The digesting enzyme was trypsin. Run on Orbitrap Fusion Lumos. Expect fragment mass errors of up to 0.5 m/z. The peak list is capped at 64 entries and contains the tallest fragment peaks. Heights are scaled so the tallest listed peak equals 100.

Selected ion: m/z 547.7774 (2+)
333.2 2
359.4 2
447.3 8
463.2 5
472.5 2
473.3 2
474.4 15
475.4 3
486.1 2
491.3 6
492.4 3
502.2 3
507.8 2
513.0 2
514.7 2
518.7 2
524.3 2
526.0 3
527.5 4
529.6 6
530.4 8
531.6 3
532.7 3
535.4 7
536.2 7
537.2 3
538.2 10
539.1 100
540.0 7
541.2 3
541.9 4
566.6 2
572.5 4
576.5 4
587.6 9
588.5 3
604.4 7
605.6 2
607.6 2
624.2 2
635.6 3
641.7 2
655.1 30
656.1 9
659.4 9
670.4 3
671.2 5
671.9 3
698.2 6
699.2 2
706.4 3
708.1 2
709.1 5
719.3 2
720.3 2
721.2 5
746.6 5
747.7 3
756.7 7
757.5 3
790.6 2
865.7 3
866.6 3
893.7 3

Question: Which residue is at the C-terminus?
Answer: Arginine, written R.

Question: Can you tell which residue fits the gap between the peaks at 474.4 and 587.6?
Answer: The gap is 113.2, which matches leucine or isoleucine (L/I), residue mass 113.1.

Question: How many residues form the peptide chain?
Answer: Residues: 9.

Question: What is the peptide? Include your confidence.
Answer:
1. QTDYIDALR: 0.90

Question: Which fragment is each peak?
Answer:
mz,ion
474.4,y4
475.4,y4 iso1
491.3,b4-NH3
539.1,parent-H2O(2+)
587.6,y5
588.5,y5 iso1
719.3,b6-NH3

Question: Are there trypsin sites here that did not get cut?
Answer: The peptide contains none.